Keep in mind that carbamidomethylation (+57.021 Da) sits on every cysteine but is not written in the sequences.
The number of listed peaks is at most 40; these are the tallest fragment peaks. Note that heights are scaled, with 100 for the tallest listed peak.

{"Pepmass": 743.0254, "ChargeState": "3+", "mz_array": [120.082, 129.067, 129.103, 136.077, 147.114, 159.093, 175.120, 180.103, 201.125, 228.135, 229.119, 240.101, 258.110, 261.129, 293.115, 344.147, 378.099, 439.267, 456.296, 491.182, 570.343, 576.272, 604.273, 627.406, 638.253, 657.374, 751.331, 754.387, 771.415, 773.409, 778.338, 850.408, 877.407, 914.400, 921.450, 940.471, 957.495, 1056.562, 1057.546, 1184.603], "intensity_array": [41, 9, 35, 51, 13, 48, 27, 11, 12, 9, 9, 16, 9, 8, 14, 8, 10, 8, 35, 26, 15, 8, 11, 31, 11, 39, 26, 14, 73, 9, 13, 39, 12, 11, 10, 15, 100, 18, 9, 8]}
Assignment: IM(ox)DDIFYEQVWNSNPALR - secure, 99%
Mods: oxidation on M2; Precursor mass error: +5.7 ppm; Explained intensity: 80%; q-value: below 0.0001; Order not fixed by the main ion series: I1-M2, E8-Q9, P15-L17
Ions assigned: {"y1": 175.120, "y4": 456.296, "y5": 570.343, "y6": 657.374, "y7": 771.415, "y8": 957.495, "y9": 1056.562, "b2": 261.129, "b4": 491.182, "b5": 604.273, "b6": 751.331, "b7": 914.400, "y4-NH3": 439.267, "y7-NH3": 754.387, "y8-NH3": 940.471, "b7-CH4SO": 850.408, "a5": 576.272, "internal DI-CO": 201.125, "internal QV": 228.135, "internal DI": 229.119, "internal EQ-H2O": 240.101, "internal EQ": 258.110, "internal YE": 293.115, "internal DDI": 344.147, "internal M(ox)DD": 378.099, "imm(F)": 120.082, "imm(Y)": 136.077, "imm(W)": 159.093}

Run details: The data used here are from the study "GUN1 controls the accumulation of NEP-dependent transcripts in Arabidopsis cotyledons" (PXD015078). The sample was obtained from Arabidopsis thaliana. Sample details: strain: Col-0; genotype: wild type; material: seedlings (cotyledons); treatment: lincomycin; time: 6 days after sowing; extract: soluble protein fraction. Proteolysis was carried out with trypsin. Instrument: Q Exactive.